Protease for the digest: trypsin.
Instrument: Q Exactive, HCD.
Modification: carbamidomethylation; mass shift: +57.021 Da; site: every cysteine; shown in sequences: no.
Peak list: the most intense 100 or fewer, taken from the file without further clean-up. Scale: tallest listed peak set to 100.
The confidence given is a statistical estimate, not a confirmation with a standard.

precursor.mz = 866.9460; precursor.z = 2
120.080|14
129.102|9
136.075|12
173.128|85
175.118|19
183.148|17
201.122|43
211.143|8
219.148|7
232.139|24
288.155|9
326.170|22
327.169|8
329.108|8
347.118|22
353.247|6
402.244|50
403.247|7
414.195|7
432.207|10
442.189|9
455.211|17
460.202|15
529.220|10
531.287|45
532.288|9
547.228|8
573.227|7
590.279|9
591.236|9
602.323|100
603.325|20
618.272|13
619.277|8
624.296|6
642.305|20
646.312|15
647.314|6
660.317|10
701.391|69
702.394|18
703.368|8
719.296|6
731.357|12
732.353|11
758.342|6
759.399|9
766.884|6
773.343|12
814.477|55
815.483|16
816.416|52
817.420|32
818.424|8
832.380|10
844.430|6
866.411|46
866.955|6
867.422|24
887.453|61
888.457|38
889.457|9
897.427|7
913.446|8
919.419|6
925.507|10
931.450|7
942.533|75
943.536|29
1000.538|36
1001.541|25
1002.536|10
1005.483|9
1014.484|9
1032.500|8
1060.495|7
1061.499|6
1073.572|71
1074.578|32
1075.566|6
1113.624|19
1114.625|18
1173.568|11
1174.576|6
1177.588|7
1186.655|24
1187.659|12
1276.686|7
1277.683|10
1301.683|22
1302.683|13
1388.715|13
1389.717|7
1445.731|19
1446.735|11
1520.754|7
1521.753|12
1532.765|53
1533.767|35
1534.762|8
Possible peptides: unidentified